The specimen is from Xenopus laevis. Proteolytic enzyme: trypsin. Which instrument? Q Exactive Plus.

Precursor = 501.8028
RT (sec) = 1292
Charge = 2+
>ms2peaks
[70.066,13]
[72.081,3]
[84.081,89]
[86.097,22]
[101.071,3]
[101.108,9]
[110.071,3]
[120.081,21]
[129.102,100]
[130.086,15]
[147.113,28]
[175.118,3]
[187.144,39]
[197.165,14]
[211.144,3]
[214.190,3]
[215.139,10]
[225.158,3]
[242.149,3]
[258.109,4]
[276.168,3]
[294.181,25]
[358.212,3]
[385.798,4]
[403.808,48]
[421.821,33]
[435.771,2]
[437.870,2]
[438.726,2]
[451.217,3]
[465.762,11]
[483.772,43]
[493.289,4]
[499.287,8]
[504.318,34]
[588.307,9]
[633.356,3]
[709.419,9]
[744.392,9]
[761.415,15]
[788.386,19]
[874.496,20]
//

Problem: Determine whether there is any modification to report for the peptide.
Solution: Negative.

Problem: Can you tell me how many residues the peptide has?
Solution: 8 amino acid residues.

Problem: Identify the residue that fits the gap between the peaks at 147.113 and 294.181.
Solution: The spacing of 147.068 matches phenylalanine (F), whose residue mass is 147.068.

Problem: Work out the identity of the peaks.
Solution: 147.113 y1 +K, 294.181 y2 +F, 504.318 y4 +PL, 633.356 y5 +E, 761.415 y6 +Q, 874.496 y7 +I, 499.287 b4, 709.419 b6 +PL, 129.102 y1-18, 130.086 y1-17, 276.168 y2-18, 744.392 y6-17, 225.158 b2-17, 101.108 a1, 214.190 a2, 493.289 prec-17(2+), 358.212 internal PLF, 70.066 Imm-P, 84.081 Imm-K-17, 86.097 Imm-L/I, 101.071 Imm-Q, 120.081 Imm-F

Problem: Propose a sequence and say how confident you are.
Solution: KIQEPLFK [99%]

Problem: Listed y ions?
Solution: y1, y2, y4, y5, y6 and y7.

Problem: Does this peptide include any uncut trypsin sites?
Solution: Missed after K1; count 1.